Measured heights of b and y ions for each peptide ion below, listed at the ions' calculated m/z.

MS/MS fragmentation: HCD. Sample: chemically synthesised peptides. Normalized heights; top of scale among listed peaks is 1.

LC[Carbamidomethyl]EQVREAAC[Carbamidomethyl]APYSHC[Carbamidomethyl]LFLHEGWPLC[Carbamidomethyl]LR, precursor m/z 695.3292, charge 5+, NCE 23
175.119 0.073 <y1>
274.122 0.601 <b2>
329.689 0.362 <y5 2+>
403.165 0.097 <b3>
422.729 0.034 <y6 2+>
448.234 0.060 <y3>
458.221 0.081 <b7 2+>
493.740 0.093 <b8 2+>
515.761 0.042 <y8 2+>
529.258 0.120 <b9 2+>
561.318 0.095 <y4>
584.290 0.103 <y9 2+>
609.274 0.051 <b10 2+>
613.305 0.059 <y14 3+>
644.792 0.101 <b11 2+>
658.370 1.000 <y5>
693.319 0.049 <b12 2+>
729.021 0.322 <y17 3+>
752.700 0.087 <y18 3+>
806.043 0.201 <y19 3+>
815.042 0.044 <b20 3+>
829.722 0.110 <y20 3+>
844.450 0.130 <y6>
850.924 0.167 <y13 2+>
853.401 0.071 <y21 3+>
877.063 0.130 <b22 3+>
901.471 0.322 <y7>
919.453 0.125 <y14 2+>
962.969 0.059 <y15 2+>
1023.453 0.047 <b17 2+>
1030.514 0.192 <y8>
1044.501 0.058 <y16 2+>
1093.027 0.283 <y17 2+>
1096.987 0.106 <b18 2+>
1128.546 0.036 <y18 2+>
1153.529 0.046 <b19 2+>
1167.573 0.038 <y9>
1288.577 0.038 <b11>

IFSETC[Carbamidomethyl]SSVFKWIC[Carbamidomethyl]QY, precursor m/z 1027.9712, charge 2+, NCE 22
182.081 0.025 <y1>
261.160 0.239 <b2>
310.140 0.326 <y2>
348.192 0.072 <b3>
470.170 1.000 <y3>
477.234 0.065 <b4>
578.282 0.042 <b5>
583.254 0.115 <y4>
736.848 0.087 <b12 2+>
738.313 0.045 <b6>
769.334 0.107 <y5>
789.858 0.024 <y12 2+>
793.390 0.050 <b13 2+>
825.345 0.036 <b7>
873.405 0.036 <b14 2+>
897.429 0.318 <y6>
897.895 0.078 <y14 2+>
912.377 0.044 <b8>
937.434 0.140 <b15 2+>
971.429 0.043 <y15 2+>
1011.445 0.115 <b9>
1044.497 0.476 <y7>
1143.566 0.146 <y8>
1158.514 0.124 <b10>
1230.598 0.153 <y9>
1286.609 0.104 <b11>
1317.630 0.222 <y10>
1472.688 0.274 <b12>
1477.660 0.183 <y11>
1578.708 0.125 <y12>
1585.772 0.667 <b13>
1707.750 0.027 <y13>
1745.803 0.158 <b14>
1794.783 0.083 <y14>

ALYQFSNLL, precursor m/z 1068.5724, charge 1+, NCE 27
185.128 0.038 <b2>
245.186 0.016 <y2>
348.192 0.110 <b3>
359.229 0.017 <y3>
446.261 0.022 <y4>
476.250 0.279 <b4>
593.329 0.144 <y5>
623.319 0.369 <b5>
710.351 0.156 <b6>
721.388 0.132 <y6>
824.394 0.248 <b7>
884.451 0.099 <y7>
937.478 1.000 <b8>

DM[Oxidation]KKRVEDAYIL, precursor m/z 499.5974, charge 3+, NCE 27
132.102 0.257 <y1>
245.186 0.041 <y2>
263.070 0.008 <b2>
391.165 0.002 <b3>
452.239 0.003 <b7 2+>
509.753 0.010 <b8 2+>
545.271 0.112 <b9 2+>
626.803 1.000 <b10 2+>
683.345 0.586 <b11 2+>
903.472 0.002 <b7>
1018.499 0.004 <b8>
1089.536 0.007 <b9>
1252.599 0.023 <b10>

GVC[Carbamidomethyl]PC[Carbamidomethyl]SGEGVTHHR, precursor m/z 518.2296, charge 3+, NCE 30
157.097 0.091 <b2>
175.119 0.080 <y1>
225.122 0.008 <y3 2+>
275.646 0.025 <y4 2+>
312.178 0.086 <y2>
317.128 0.142 <b3>
353.691 0.029 <y6 2+>
446.723 0.054 <y8 2+>
449.237 0.071 <y3>
490.239 0.092 <y9 2+>
550.284 0.136 <y4>
570.254 0.240 <y10 2+>
618.781 1.000 <y11 2+>
649.353 0.018 <y5>
689.785 0.053 <b13 2+>
698.796 0.306 <y12 2+>
706.374 0.113 <y6>
835.417 0.017 <y7>
847.307 0.007 <b8>
892.438 0.060 <y8>
979.470 0.146 <y9>
1139.501 0.057 <y10>

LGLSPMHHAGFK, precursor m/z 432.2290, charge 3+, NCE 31
147.113 0.154 <y1>
171.113 0.454 <b2>
280.153 0.013 <y5 2+>
284.197 0.010 <b3>
294.181 0.055 <y2>
348.682 0.141 <y6 2+>
351.203 0.106 <y3>
414.203 0.121 <y7 2+>
422.240 0.185 <y4>
462.729 1.000 <y8 2+>
506.245 0.763 <y9 2+>
559.299 0.381 <y5>
562.787 0.061 <y10 2+>
591.298 0.369 <y11 2+>
696.358 0.382 <y6>
827.398 0.211 <y7>
924.451 0.447 <y8>
1011.483 0.158 <y9>

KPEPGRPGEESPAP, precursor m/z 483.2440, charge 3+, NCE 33
116.071 1.000 <y1>
187.108 0.183 <y2>
226.155 0.054 <b2>
284.160 0.046 <y3>
355.198 0.043 <b3>
474.749 0.035 <b9 2+>
539.270 0.069 <b10 2+>
582.786 0.223 <b11 2+>
631.312 0.035 <b12 2+>
666.831 0.091 <b13 2+>

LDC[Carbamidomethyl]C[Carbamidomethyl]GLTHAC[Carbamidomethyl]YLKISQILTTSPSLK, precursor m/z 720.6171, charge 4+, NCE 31
147.113 0.489 <y1>
229.118 0.465 <b2>
260.197 0.178 <y2>
347.229 0.056 <y3>
389.149 0.162 <b3>
444.282 0.458 <y4>
531.314 0.204 <y5>
632.361 0.369 <y6>
676.265 0.069 <b11 2+>
721.061 0.233 <y19 3+>
733.409 1.000 <y7>
777.763 0.120 <y21 3+>
796.855 0.064 <b13 2+>
831.106 0.130 <y22 3+>
846.493 0.643 <y8>
846.501 0.643 <y15 2+>
922.792 0.341 <y24 3+>
959.577 0.227 <y9>
962.035 0.082 <y17 2+>
1017.484 0.082 <b17 2+>
1030.564 0.072 <y18 2+>
1087.636 0.090 <y10>
1174.668 0.231 <y11>
1287.752 0.087 <y12>
1351.523 0.083 <b11>

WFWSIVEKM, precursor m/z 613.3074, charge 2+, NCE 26
150.058 0.058 <y1>
278.153 0.127 <y2>
334.155 0.383 <b2>
407.196 0.085 <y3>
446.733 0.017 <y7 2+>
506.264 0.113 <y4>
520.234 0.061 <b3>
607.266 0.027 <b4>
619.348 0.087 <y5>
706.380 0.338 <y6>
892.460 1.000 <y7>
948.461 0.030 <b7>
1039.528 0.248 <y8>
1076.556 0.018 <b8>

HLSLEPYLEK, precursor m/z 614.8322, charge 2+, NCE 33
147.113 0.194 <y1>
251.150 1.000 <b2>
276.155 0.180 <y2>
290.658 0.018 <b5 2+>
338.182 0.081 <b3>
339.184 0.074 <b6 2+>
389.239 0.186 <y3>
420.716 0.011 <b7 2+>
451.266 0.056 <b4>
477.258 0.007 <b8 2+>
552.303 0.082 <y4>
580.309 0.463 <b5>
649.356 0.725 <y5>
677.362 0.046 <b6>
778.398 0.070 <y6>
840.425 0.274 <b7>
891.482 0.078 <y7>
953.509 0.107 <b8>
978.514 0.758 <y8>
1082.552 0.057 <b9>
1091.598 0.251 <y9>

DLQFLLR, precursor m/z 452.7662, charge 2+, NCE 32
175.119 0.319 <y1>
229.118 0.248 <b2>
274.681 0.006 <y4 2+>
288.203 0.239 <y2>
338.711 0.006 <y5 2+>
357.177 0.084 <b3>
401.287 0.312 <y3>
504.245 0.018 <b4>
548.355 1.000 <y4>
676.414 0.876 <y5>
789.498 0.004 <y6>

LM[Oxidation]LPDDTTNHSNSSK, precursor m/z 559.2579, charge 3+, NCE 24
147.113 0.009 <y1>
234.145 0.005 <y2>
261.127 0.333 <b2>
321.177 0.006 <y3>
330.159 0.005 <y6 2+>
374.211 0.147 <b3>
387.180 0.007 <y7 2+>
435.220 0.006 <y4>
437.704 0.006 <y8 2+>
488.228 0.039 <y9 2+>
522.252 0.020 <y5>
545.742 0.054 <y10 2+>
577.761 0.004 <b10 2+>
586.291 0.005 <b5>
603.255 0.033 <y11 2+>
621.277 0.002 <b11 2+>
651.781 1.000 <y12 2+>
659.311 0.019 <y6>
701.317 0.013 <b6>
708.323 0.996 <y13 2+>
773.354 0.017 <y7>
781.841 0.128 <y14 2+>
802.365 0.004 <b7>
874.401 0.009 <y8>
975.449 0.008 <y9>
1017.456 0.002 <b9>
1090.476 0.006 <y10>
1205.503 0.005 <y11>
1302.556 0.009 <y12>

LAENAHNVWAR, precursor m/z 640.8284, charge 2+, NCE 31
175.119 0.341 <y1>
185.128 0.553 <b2>
246.156 0.218 <y2>
314.171 0.121 <b3>
391.706 0.312 <y6 2+>
427.225 0.134 <y7 2+>
428.214 0.100 <b4>
432.235 0.455 <y3>
484.246 0.302 <y8 2+>
499.251 0.127 <b5>
518.254 0.011 <b9 2+>
531.304 0.276 <y4>
548.768 0.474 <y9 2+>
553.773 0.025 <b10 2+>
584.286 0.738 <y10 2+>
636.310 0.136 <b6>
645.347 0.840 <y5>
750.353 0.119 <b7>
782.406 1.000 <y6>
849.421 0.124 <b8>
853.443 0.428 <y7>
967.486 0.448 <y8>
1035.501 0.033 <b9>
1096.528 0.388 <y9>
1106.538 0.026 <b10>
1167.565 0.094 <y10>